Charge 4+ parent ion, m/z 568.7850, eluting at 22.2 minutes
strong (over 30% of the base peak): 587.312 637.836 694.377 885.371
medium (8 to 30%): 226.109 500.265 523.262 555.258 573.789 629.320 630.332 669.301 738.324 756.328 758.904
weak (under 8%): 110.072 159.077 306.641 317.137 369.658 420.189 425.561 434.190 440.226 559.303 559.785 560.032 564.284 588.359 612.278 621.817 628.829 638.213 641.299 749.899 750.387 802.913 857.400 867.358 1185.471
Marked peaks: 588.359 y4 | 587.312 y9 2+ | 637.836 y10 2+ | 425.561 y10 3+ | 694.377 y11 2+ | 758.904 y12 2+ | 440.226 b4 | 555.258 b5 | 612.278 b6 | 306.641 b6 2+ | 669.301 b7 | 756.328 b8 | 885.371 b9 | 628.829 y10-H2O 2+ | 629.320 y10-NH3 2+ | 749.899 y12-H2O 2+ | 750.387 y12-NH3 2+ | 738.324 b8-H2O | 369.658 b8-H2O 2+ | 867.358 b9-H2O | 434.190 b9-H2O 2+ | 641.299 a7 | 564.284 precursor-H2O 4+ | 159.077 internal TG | 110.072 imm. H
Proposed sequence: RPADDGGSEITGYHVERREK
Conf.: 90%
Molecular formula: C94H150N32O34; Monoisotopic mass: 2271.0992 Da; Mass error: +5.1 ppm; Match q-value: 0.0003; Protein match: Titin (TTN, A0ABM5EUM0); Protein positions: 22668-22687; Taxon: Pogona vitticeps

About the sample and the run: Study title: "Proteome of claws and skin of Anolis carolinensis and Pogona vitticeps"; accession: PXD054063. Species listed for the study: Anolis carolinensis and Pogona vitticeps. Proteins were subjected to digestion with trypsin. The spectra come from Orbitrap Exploris 480, and fragmentation was by HCD.